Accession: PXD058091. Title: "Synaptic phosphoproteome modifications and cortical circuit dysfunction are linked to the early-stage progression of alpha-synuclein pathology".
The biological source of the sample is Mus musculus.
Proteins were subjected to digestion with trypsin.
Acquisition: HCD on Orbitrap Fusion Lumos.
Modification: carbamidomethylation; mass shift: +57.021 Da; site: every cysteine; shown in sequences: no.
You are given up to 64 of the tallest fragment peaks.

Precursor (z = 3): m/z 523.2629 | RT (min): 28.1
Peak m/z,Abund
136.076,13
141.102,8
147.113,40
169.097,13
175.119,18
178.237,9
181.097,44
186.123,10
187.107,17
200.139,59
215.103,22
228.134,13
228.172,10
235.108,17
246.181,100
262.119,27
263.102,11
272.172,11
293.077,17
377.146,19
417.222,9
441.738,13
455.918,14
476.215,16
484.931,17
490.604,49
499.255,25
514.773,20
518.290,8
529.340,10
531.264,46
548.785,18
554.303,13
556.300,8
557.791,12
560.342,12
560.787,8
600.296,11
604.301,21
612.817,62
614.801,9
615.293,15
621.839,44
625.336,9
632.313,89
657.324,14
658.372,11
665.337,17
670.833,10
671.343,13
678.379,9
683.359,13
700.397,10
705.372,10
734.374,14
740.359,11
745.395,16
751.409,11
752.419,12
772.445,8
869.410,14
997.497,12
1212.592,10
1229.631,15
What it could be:
* NLKEDGIS[Phospho]AAKDVK, probability 99%
Molecular formula: C63H111N18O26P; Theoretical neutral mass: 1566.7655 Da; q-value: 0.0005; Residues the ladder does not order: N1-L2, K3-D5, I7-A9, A10-K11
Assigned peaks: {"147.11": "y1", "200.14": "a2", "228.13": "b2", "228.17": "y2-H2O", "246.18": "y2", "490.60": "prec-H3PO4 3+", "557.79": "y11-H3PO4 2+", "560.34": "y5", "600.30": "b5", "604.30": "b11 2+", "612.82": "b12-H3PO4 2+", "621.84": "y12-H3PO4 2+", "657.32": "b6", "670.83": "y12 2+", "678.38": "y13-H3PO4 2+", "700.40": "y7-H3PO4"}